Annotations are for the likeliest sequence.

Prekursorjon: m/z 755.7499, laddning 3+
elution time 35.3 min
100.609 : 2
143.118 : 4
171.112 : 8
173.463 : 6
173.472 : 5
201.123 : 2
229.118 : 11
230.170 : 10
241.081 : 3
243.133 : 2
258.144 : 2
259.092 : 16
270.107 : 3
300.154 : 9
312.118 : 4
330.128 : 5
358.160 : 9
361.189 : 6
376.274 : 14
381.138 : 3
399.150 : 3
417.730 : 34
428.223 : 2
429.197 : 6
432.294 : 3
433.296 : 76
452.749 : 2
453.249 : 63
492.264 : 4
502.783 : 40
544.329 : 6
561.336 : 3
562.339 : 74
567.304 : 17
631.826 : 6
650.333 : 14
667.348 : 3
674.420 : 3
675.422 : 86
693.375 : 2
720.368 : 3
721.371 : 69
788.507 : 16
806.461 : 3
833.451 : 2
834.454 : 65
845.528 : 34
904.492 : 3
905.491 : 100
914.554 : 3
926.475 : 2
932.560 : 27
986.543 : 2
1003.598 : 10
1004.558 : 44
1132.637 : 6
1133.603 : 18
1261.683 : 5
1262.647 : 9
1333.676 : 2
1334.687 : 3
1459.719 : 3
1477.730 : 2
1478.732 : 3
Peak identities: 376.274 (y1 +K[TMT6plex]), 433.296 (y2 +G), 562.339 (y3 +E), 675.422 (y4 +L), 788.507 (y5 +I), 845.528 (y6 +G), 932.560 (y7 +S), 1003.598 (y8 +A), 1132.637 (y9 +E), 1261.683 (y10 +E), 492.264 (b2 +[TMT6plex]-FD), 650.333 (b4 +SA), 721.371 (b5 +A), 834.454 (b6 +I), 905.491 (b7 +A), 1004.558 (b8 +V), 1133.603 (b9 +E), 1262.647 (b10 +E), 1333.676 (b11 +A), 1477.730 (b13 +SG), 544.329 (y3-H2O), 914.554 (y7-H2O), 986.543 (b8-H2O), 1459.719 (b13-H2O), 693.375 (a5), 806.461 (a6), 143.118 (int(AV-CO)), 171.112 (int(AV)), 201.123 (int(VE-CO)), 229.118 (int(VE)), 241.081 (int(EE-H2O)), 243.133 (int(LE)), 258.144 (int(SGI)), 259.092 (int(EE)), 300.154 (int(AVE)), 312.118 (int(EEA-H2O)), 330.128 (int(EEA)), 358.160 (int(VEE)), 429.197 (int(AVEE)), 230.170 (tag ion), 1334.687 (b11 isotope), 1478.732 (b13 isotope)
Proposed sequence: [TMT6plex]-FDSAAIAVEEASGILEGK[TMT6plex] (prob. 0.99)
Chemical formula: C95[13C]8H167N21[15N]2O33
Calculated mass: 2264.2306 Da
Share of listed intensity explained: 79%
Backbone bonds with an ion: 15 of 17
Residues whose order the peaks leave open: F1-D2, S3-A4

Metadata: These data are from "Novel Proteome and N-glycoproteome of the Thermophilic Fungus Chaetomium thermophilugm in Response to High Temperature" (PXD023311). This one is from Thermochaetoides thermophila. Conditions of this sample: strain: CGMCC 3.17990; material: mycelium; medium: CCM medium; time: 3 days growth; temperature: 30, 50 and 55 °C mixed in one TMT set; fraction: 16. The digesting enzyme was trypsin. The fragmentation method was HCD, and the measurements were made on Q Exactive Plus.